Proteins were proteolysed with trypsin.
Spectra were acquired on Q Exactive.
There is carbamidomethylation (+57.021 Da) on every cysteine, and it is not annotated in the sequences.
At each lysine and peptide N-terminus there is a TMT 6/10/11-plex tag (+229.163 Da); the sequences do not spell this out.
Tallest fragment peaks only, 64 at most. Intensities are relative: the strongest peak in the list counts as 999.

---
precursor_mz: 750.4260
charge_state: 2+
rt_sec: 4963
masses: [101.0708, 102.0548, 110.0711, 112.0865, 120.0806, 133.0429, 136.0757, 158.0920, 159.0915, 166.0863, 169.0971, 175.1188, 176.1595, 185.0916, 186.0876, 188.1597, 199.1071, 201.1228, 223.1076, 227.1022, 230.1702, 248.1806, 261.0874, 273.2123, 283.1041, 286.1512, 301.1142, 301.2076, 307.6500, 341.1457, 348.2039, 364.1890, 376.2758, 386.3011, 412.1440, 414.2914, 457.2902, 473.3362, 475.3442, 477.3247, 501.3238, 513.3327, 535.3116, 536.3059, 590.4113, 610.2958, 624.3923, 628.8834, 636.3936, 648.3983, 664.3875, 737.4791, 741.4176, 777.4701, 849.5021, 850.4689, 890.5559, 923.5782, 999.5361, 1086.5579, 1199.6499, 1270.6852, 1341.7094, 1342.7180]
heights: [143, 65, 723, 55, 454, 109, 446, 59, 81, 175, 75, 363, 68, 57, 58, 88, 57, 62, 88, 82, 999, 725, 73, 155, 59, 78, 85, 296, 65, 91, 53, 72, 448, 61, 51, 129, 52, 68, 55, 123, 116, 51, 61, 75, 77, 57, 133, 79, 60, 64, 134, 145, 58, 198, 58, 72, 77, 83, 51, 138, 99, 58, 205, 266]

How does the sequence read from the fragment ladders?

In neutral form, the 2+ precursor at m/z 750.4260 has a mass of 1498.837 Da.

y-ion ladder, read starting at the C-terminus, from H2O plus a proton (19.018):
y1 175.1188: +156.1010 = R
y(n) 610.2958: +435.1770 = a gap, left open
y(n) 999.5361: +389.2403 = a gap, left open
y(n) 1086.5579: +87.0218 = S
y(n) 1199.6499: +113.0920 = L/I
From the last y ion to the whole peptide (MH+): 300.19 = A with the terminal +229.16

b series, reading in from the N-terminus, initial value a proton (1.007):
b1 301.2076: +300.2003 = A with the terminal +229.16
b2 414.2914: +113.0838 = L/I
b3 501.3238: +87.0324 = S
b4 664.3875: +163.0637 = Y
b5 777.4701: +113.0826 = L/I
b6 890.5559: +113.0858 = L/I

Together the steps give ALSYLL(435.1770 Da)R, with each open stretch written as its mass. Each L may be isoleucine.

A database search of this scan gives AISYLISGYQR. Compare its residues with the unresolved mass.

- SGYQ: calculated 435.175, observed 435.1770
Total: 1498.835 Da calculated, 1498.837 Da from the precursor.

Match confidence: 0.99
Annotation: tag ion = 230.17, immonium Y = 136.08, y_1 = 175.12, b_1 = 301.21, b_5 = 777.47, a_1 = 273.21, immonium Q = 101.07, y_9 = 1086.56, b_4 = 664.39, b_2 = 414.29, b_3 = 501.32, y_10 = 1199.65, y_2-NH3 = 286.15, b_6 = 890.56, internal ISY = 364.19, a_2 = 386.30, a_4 = 636.39, y_1-NH3 = 158.09, precursor-H2O²⁺ = 741.42, y_5 = 610.30, immonium R-NH3 = 112.09, y_8 = 999.54